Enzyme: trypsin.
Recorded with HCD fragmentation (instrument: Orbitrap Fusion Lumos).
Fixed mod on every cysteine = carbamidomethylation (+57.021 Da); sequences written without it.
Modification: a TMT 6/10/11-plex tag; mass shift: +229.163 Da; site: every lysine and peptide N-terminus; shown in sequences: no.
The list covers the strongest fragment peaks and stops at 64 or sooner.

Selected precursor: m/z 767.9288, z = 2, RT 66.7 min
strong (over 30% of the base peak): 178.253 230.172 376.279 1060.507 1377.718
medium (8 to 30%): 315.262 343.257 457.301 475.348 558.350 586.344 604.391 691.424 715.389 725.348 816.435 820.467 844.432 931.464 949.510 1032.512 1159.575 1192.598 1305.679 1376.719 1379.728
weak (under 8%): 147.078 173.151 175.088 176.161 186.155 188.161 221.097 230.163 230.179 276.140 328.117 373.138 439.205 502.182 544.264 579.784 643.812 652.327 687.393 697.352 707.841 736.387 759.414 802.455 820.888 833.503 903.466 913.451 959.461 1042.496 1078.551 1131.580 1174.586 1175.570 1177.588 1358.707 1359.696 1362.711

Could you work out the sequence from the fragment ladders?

For precursor m/z 767.9288 and charge 2+: neutral mass 1533.843 Da.

Here is the y series, read from the C-terminus and starting from water plus a proton (19.018):
y1 376.279: +357.261 = K(+229.16)
y2 475.348: +99.069 = V
y3 604.391: +129.043 = E
y4 691.424: +87.033 = S
y5 820.467: +129.043 = E
y6 949.510: +129.043 = E
y7 1078.551: +129.041 = E
y8 1192.598: +114.047 = N
From the last y ion to the intact peptide (MH+): 342.25 = L/I with the terminal +229.16

We read the b series from the N-terminus, starting from a proton (1.007):
b1 343.257: +342.250 = L/I with the terminal +229.16
b2 457.301: +114.044 = N
b3 586.344: +129.043 = E
b4 715.389: +129.045 = E
b5 844.432: +129.043 = E
b6 931.464: +87.032 = S
b7 1060.507: +129.043 = E
b8 1159.575: +99.068 = V
From the final b ion to the full peptide (MH+, water subtracted): 357.26 = K(+229.16)

The peptide that matches is INEEESEVK, with a calculated mass of 1533.829 Da. The ladders do not distinguish L from I.

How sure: 99%
Interpreted peaks:
- 230.172: whole tag
- 376.279: y1
- 1060.507: b7
- 1192.598: y8
- 475.348: y2
- 315.262: a1
- 844.432: b5
- 343.257: b1
- 691.424: y4
- 1159.575: b8
- 457.301: b2
- 715.389: b4
- 949.510: y6
- 931.464: b6
- 586.344: b3
- 1032.512: a7
- 604.391: y3
- 558.350: a3
- 820.467: y5
- 816.435: a5
- 1078.551: y7
- 687.393: a4
- 903.466: a6
- 759.414: parent-NH3^2
- 373.138: int. NEE
- 1042.496: b7-H2O
- 1175.570: y8-NH3
- 1131.580: a8
- 802.455: y5-H2O
- 502.182: int. NEEE
- 1174.586: y8-H2O
- 913.451: b6-H2O